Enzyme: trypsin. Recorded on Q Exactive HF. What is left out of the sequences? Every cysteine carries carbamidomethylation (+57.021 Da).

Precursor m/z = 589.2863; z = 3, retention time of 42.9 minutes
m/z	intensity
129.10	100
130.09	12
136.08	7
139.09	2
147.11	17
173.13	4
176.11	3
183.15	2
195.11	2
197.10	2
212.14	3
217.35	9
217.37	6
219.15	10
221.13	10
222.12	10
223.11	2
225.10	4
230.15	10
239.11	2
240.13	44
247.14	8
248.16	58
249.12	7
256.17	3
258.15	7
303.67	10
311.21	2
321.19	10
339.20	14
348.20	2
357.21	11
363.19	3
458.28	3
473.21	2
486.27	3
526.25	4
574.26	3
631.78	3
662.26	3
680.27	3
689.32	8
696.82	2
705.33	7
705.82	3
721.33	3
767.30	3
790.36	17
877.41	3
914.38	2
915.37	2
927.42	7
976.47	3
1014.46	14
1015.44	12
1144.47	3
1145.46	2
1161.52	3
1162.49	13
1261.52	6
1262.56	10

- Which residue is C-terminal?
  The residue is lysine (K).

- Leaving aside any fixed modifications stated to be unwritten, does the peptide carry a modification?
  No, there is none to report.

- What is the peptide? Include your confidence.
  EKVFTFSHTYYDTK
P(correct): 99%

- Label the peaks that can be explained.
  129.10 y1-H2O | 130.09 y1-NH3 | 136.08 immonium Y | 147.11 y1 | 197.10 SH-CO internal | 219.15 VF-CO internal | 221.13 FT-CO internal | 225.10 SH internal | 230.15 a2 | 239.11 HT internal | 240.13 b2-H2O | 247.14 VF internal | 248.16 y2 | 249.12 FT internal | 258.15 b2 | 339.20 b3-H2O | 357.21 b3 | 363.19 y3 | 473.21 TFSH internal | 486.27 b4-H2O | 526.25 y4 | 631.78 y10²⁺ | 689.32 y5 | 705.33 y11²⁺ | 790.36 y6 | 927.42 y7 | 1014.46 y8 | 1161.52 y9 | 1262.56 y10

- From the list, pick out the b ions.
  b2 and b3.